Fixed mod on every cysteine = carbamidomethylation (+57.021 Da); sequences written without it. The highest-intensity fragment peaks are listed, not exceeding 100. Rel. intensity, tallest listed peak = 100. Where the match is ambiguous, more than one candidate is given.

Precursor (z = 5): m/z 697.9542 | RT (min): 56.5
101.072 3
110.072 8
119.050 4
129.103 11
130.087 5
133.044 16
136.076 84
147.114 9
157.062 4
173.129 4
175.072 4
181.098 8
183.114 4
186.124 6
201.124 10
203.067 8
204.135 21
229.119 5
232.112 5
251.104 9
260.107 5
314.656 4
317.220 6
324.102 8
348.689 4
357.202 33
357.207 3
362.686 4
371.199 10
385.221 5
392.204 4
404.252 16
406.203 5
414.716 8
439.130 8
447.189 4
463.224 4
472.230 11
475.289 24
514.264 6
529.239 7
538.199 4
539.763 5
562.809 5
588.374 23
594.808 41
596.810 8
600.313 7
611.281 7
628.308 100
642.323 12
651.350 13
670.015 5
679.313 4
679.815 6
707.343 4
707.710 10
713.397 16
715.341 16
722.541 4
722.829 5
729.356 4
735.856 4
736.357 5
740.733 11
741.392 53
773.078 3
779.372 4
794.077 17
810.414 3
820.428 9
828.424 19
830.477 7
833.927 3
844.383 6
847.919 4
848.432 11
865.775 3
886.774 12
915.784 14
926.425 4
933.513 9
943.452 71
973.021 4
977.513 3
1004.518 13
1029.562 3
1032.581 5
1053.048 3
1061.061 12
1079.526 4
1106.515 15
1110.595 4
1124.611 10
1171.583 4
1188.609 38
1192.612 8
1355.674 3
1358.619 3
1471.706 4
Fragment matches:
* 101.07 = imm(Q)
* 110.07 = imm(H)
* 129.10 = y1-H2O+
* 130.09 = y1-NH3+
* 133.04 = imm(C(cam))
* 136.08 = imm(Y)
* 147.11 = y1+
* 175.07 = int SD-CO
* 186.12 = y2-H2O+
* 201.12 = a2+
* 203.07 = int SD
* 204.14 = y2+
* 229.12 = b2+
* 232.11 = int CV-CO
* 260.11 = int CV
* 314.66 = b5++
* 317.22 = y3+
* 324.10 = int YC
* 362.69 = b6-NH3++
* 371.20 = b6++
* 385.22 = b3+
* 404.25 = y4+
* 406.20 = b7-NH3++
* 414.72 = b7++
* 439.13 = int DYC
* 463.22 = b8-H2O++
* 472.23 = b8++
* 475.29 = y5+
* 514.26 = b4+
* 529.24 = int EREN
* 538.20 = int DYCV
* 562.81 = y11-CH4SO++
* 588.37 = y6+
* 594.81 = y11++
* 600.31 = a5+
* 611.28 = b5-NH3+
* 628.31 = b5+
* 651.35 = y12++
* 670.02 = y18+++
* 707.71 = y19+++
* 713.40 = a6+
* 740.73 = y20+++
* 741.39 = b6+
* 794.08 = y21+++
* 810.41 = b7-H2O+
* 828.42 = b7+
* 830.48 = y8+
* 833.93 = y15++
* 848.43 = y22+++
* 886.77 = y23+++
* 915.78 = y24+++
* 926.43 = b8-NH3+
* 943.45 = b8+
* 977.51 = y9+
* 1004.52 = y18++
* 1061.06 = y19++
* 1106.52 = b9+
* 1110.60 = y20++
* 1124.61 = y11-CH4SO+
* 1171.58 = y11-NH3+
* 1188.61 = y11+
Possible identities:
  VERENLSDYCVLGQRPMHLPNM(+15.99)NQLASLGK (prob. 0.99)
Mods: oxidation on M22
Chemical formula: C147H241N45O47S3
Precursor error: +9.5 ppm
Matched intensity: 79%
Taxon: Homo sapiens

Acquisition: The sample originates from Homo sapiens. The sample: strain: U2OS; material: cells; method: Q Exactive HF; fraction: F3. Enzyme used for proteolysis: trypsin. Fragmented using HCD.